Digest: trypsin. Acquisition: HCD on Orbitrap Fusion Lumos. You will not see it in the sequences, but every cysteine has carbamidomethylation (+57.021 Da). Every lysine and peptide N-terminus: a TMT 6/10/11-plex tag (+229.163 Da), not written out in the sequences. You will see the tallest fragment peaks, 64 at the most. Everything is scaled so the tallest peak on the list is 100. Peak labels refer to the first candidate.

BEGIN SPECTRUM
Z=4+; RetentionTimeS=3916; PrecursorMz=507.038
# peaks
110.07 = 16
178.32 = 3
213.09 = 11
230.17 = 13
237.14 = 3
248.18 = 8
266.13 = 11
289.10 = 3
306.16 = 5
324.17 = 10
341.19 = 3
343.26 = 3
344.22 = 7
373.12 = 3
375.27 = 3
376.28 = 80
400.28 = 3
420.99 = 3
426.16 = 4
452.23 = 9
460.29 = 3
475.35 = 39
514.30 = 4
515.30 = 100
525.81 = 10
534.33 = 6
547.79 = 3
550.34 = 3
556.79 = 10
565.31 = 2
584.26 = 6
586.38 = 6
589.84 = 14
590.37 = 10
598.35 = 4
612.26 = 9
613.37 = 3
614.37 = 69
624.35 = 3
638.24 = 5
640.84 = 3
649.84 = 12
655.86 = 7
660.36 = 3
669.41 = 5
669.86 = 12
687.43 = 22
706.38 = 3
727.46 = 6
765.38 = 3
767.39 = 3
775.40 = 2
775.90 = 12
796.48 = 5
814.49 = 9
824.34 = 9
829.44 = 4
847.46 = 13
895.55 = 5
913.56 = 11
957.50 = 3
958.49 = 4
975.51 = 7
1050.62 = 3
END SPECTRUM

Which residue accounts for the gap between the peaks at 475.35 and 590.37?
A gap of 115.02 fits aspartate (D), residue mass 115.03.

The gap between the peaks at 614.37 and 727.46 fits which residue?
Between the peaks lies a gap of 113.09, matching leucine or isoleucine (L/I), for which the residue mass is 113.08.

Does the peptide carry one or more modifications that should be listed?
Negative.

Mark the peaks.
- b3+, 515.30
- y1+, 376.28
- b4+, 614.37
- y2+, 475.35
- y4+, 687.43
- immonium H, 110.07
- b9++, 589.84
- y5+, 847.46
- cleaved tag, 230.17
- y9++, 649.84
- b12++, 775.90
- b10++, 669.86
- int. PD, 213.09
- int. HQ, 266.13
- b7+, 913.56
- y7++, 556.79
- int. SVH, 324.17
- y3+, 590.37
- b8++, 525.81
- b6+, 814.49
- int. SVHQ, 452.23
- y4++, 344.22
- y6+, 975.51
- b5+, 727.46
- a4+, 586.38
- b7-H2O+, 895.55
- int. SVH-H2O, 306.16
- y4-H2O+, 669.41
- b6-H2O+, 796.48
- y6-NH3+, 958.49
- y5-H2O+, 829.44
- int. HQC, 426.16
- b8+, 1050.62
- b2+, 400.28
- y10++, 706.38
- int. QC, 289.10
- y6-H2O+, 957.50
- int. VH, 237.14
- y9-H2O++, 640.84
- b1+, 343.26
- y7-H2O++, 547.79
- b12-NH3++, 767.39
- int. CPD, 373.12

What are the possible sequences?
LGDVISVHQCPDVK, 99%

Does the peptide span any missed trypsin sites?
Missed sites: 0.

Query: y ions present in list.
y1, y2, y3, y4, y5, y6, y7, y9 and y10.

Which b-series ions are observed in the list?
b1, b2, b3, b4, b5, b6, b7, b8, b9, b10 and b12.

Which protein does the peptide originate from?
Cell division control protein 48 homolog A (CDC48A, P54609), residues 100 to 113; it is shared, with other genes numbering 7.